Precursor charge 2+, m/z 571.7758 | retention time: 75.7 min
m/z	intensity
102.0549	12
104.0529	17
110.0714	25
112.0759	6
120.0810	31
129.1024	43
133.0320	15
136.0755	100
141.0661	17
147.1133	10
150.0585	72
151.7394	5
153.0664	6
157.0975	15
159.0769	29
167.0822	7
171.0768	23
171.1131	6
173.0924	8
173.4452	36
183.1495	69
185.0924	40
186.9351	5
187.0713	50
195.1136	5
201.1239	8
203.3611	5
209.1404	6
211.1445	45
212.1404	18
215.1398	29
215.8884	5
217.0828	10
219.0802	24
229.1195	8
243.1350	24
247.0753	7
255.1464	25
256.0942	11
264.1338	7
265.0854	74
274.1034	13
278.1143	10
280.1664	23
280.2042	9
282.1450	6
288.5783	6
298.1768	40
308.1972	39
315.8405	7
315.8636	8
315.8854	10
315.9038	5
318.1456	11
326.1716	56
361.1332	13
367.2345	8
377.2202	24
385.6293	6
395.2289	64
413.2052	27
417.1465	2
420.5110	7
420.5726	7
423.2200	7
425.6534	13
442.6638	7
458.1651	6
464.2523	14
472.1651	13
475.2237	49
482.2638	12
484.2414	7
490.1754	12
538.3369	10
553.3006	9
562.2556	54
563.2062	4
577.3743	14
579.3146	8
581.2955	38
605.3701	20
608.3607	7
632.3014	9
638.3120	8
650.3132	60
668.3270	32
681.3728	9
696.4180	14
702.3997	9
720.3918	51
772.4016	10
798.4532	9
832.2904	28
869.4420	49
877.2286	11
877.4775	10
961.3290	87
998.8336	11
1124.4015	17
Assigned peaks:
150.06 → y1 +M
265.09 → y2 +D
475.22 → y4 +PI
562.26 → y5 +S
869.44 → y8 +PPL
187.07 → b2 +GE
274.10 → b3 +S
581.30 → b6 +PPL
668.33 → b7 +S
247.08 → y2-H2O
256.09 → b3-H2O
650.31 → b7-H2O
159.08 → a2
553.30 → a6
264.13 → int. SPP-H2O
280.17 → int. PLS-H2O
282.15 → int. SPP
298.18 → int. PLS
308.20 → int. PPL
326.17 → int. PID
395.23 → int. SPPL
413.21 → int. SPID
605.37 → int. PPLSPI
102.05 → immonium E
104.05 → immonium M
Suggested sequence: GESPPLSPIDM
Certainty: very high, 99%
Modified residues: none; Chemical formula: C49H79N11O18S; Intensity explained: 41%; Bonds covered: 6 of 10; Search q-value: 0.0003; Protein match: Transcription factor JunD (JUND, P17535); Protein's organism: Homo sapiens; Observed mass: 1141.537 Da; Residues whose order the peaks leave open: G1-E2, P4-L6, P8-I9

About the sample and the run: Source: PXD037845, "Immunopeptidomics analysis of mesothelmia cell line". The sample was sourced from Homo sapiens. Protease: none. Acquisition instrument: Orbitrap Fusion.